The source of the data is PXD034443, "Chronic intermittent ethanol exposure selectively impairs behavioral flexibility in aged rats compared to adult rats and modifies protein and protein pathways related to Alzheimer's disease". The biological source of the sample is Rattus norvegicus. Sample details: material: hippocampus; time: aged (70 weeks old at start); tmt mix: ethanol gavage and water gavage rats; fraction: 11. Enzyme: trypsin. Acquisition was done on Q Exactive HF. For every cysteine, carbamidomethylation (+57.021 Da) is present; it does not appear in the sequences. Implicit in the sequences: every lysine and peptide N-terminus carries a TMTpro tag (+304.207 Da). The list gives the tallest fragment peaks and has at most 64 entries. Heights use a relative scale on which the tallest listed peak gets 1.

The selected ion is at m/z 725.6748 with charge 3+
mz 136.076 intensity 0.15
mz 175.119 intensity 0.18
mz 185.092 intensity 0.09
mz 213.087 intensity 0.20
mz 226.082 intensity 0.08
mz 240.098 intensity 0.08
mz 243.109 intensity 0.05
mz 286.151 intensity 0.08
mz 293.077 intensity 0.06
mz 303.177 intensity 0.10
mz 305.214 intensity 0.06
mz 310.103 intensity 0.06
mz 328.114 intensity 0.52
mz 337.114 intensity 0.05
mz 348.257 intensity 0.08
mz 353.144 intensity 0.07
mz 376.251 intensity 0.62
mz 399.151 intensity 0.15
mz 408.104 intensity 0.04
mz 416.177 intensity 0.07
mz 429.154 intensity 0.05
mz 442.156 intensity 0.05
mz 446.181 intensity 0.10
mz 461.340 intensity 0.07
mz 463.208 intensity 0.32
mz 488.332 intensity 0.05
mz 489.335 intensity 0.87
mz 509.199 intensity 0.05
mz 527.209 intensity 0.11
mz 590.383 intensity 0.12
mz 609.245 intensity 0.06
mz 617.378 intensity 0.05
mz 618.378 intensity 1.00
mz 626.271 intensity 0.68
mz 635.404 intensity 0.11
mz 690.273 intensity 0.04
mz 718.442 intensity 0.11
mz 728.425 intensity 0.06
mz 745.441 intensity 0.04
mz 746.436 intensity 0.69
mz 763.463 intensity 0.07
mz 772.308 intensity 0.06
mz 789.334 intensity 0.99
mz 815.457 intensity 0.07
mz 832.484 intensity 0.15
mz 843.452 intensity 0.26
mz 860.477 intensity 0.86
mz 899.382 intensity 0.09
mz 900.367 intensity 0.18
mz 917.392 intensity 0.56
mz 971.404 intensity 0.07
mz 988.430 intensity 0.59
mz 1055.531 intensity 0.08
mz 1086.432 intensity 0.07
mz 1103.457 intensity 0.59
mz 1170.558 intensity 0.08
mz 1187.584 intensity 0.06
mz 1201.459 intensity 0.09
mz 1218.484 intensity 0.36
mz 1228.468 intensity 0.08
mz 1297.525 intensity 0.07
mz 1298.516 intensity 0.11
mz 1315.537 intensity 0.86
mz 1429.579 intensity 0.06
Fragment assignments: 175.119 y1, 303.177 y2, 463.208 y3, 626.271 y4, 789.334 y5, 917.392 y6, 988.430 y7, 1103.457 y8, 1218.484 y9, 1315.537 y10, 1429.579 y11, 376.251 b1, 489.335 b2, 618.378 b3, 746.436 b4, 860.477 b5, 1187.584 b8, 286.151 y2-NH3, 446.181 y3-NH3, 609.245 y4-NH3, 772.308 y5-NH3, 900.367 y6-NH3, 971.404 y7-NH3, 1086.432 y8-NH3, 1201.459 y9-NH3, 1297.525 y10-H2O, 1298.516 y10-NH3, 728.425 b4-H2O, 843.452 b5-NH3, 1055.531 b7-NH3, 1170.558 b8-NH3, 348.257 a1, 461.340 a2, 590.383 a3, 718.442 a4, 832.484 a5, 185.092 int. PD-CO, 213.087 int. PD, 243.109 int. QN, 328.114 int. PDD, 399.151 int. PDDA, 442.156 int. NPDD, 527.209 int. PDDAQ, 690.273 int. PDDAQY, 136.076 Imm-Y, 305.214 whole tag
Potential peptides:
1. ALEQNPDDAQYYCQR 0.99
Matched intensity: 91%; Backbone bonds with an ion: 14 of 14; Observed mass: 2174.003 Da